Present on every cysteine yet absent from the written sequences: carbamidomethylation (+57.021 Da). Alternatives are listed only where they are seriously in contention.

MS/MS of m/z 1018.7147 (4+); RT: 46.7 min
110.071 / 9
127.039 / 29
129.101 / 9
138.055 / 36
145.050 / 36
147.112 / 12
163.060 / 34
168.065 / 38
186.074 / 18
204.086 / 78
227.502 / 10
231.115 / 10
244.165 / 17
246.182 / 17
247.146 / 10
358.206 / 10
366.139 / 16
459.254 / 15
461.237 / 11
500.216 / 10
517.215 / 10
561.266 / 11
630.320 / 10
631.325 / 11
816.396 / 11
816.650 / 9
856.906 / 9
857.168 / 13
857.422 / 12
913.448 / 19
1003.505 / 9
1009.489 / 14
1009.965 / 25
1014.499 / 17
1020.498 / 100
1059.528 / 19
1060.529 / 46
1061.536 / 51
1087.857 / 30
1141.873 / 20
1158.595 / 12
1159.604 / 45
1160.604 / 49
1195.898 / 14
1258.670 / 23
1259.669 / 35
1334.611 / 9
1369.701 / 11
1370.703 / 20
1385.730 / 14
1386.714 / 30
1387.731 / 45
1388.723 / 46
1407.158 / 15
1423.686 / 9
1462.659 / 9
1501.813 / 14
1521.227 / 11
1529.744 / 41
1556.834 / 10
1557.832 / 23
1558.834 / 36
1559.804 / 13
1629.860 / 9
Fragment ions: none
Top candidate: no confident match

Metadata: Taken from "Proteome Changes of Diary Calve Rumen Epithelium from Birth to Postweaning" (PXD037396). Sample organism: Bos taurus. Recorded for this sample: strain: Holstein; material: rumen epithelium. Cleavage enzyme: trypsin. Instrument: Q Exactive HF (fragmentation by HCD).